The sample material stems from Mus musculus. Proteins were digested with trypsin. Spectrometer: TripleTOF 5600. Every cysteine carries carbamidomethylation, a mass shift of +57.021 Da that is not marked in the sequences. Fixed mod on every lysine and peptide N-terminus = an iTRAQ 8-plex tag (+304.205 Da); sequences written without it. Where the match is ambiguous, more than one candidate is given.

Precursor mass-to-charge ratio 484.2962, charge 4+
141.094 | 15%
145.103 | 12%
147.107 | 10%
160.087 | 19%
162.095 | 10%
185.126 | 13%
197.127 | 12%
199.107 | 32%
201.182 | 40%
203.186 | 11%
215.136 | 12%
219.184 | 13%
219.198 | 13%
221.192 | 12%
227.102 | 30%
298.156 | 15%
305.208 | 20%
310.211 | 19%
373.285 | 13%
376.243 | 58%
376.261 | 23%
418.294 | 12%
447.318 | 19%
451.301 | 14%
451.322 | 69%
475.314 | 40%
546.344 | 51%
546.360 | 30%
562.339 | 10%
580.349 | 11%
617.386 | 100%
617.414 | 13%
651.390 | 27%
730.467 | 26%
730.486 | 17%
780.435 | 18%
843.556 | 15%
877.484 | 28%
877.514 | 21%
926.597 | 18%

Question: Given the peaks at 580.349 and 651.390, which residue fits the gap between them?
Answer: Taking the difference yields 71.041, in agreement with alanine (A), residue mass 71.037.

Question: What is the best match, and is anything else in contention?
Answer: AVAALLTIPEAEK [confident, 99%]

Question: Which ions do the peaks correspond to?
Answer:
185.126 → internal-AL
197.127 → internal-LT-H2O
199.107 → internal-PE-CO
215.136 → internal-LT
227.102 → internal-PE
305.208 → intact tag
376.243 → b1
447.318 → a2
451.322 → y1
475.314 → b2
546.360 → b3
562.339 → y2-H2O
580.349 → y2
617.386 → b4
651.390 → y3
730.467 → b5
780.435 → y4
843.556 → b6
877.484 → y5
926.597 → b7-H2O

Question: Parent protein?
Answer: Cullin-associated NEDD8-dissociated protein 1 (Cand1, Q6ZQ38), residues 1179 to 1191.

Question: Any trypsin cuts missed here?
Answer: None were missed.